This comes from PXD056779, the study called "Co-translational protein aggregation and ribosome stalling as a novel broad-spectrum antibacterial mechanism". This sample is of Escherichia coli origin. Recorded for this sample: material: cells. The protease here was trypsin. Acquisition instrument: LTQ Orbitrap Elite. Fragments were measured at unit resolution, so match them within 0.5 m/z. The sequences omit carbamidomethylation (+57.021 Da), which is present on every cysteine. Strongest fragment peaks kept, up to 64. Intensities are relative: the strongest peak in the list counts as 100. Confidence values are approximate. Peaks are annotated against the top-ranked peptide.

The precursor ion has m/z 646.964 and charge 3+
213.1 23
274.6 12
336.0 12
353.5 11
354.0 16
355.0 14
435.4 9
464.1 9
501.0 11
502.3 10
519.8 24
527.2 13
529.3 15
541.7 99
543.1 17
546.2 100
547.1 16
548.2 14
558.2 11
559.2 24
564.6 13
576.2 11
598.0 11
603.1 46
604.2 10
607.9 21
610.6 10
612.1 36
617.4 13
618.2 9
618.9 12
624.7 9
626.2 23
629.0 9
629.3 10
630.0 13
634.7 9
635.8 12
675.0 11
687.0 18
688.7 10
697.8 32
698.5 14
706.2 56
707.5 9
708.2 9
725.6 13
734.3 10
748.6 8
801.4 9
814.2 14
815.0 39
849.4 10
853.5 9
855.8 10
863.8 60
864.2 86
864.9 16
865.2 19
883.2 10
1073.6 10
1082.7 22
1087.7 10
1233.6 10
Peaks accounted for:
y4: 546.2
y5: 706.2
y9(2+): 564.6
y10(2+): 607.9
y13(2+): 814.2
y14(2+): 864.2
b2: 213.1
b5: 612.1
b8(2+): 435.4
b11: 1233.6
b11(2+): 617.4
b12(2+): 697.8
b15(2+): 883.2
y4 iso1: 547.1
ID: VLVYHISGCGFCPNCR
Confidence: secure
Elemental formula: C83H127N25O23S3 | Theoretical neutral mass: 1937.8699 Da | Intensity explained: 35% | Bonds covered: 9 of 15 | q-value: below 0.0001 | Species: Escherichia coli | Precursor neutral mass: 1937.870 Da | Stretches of unproven order: V1-L2, Y4-H5, C9-F11, P13-C15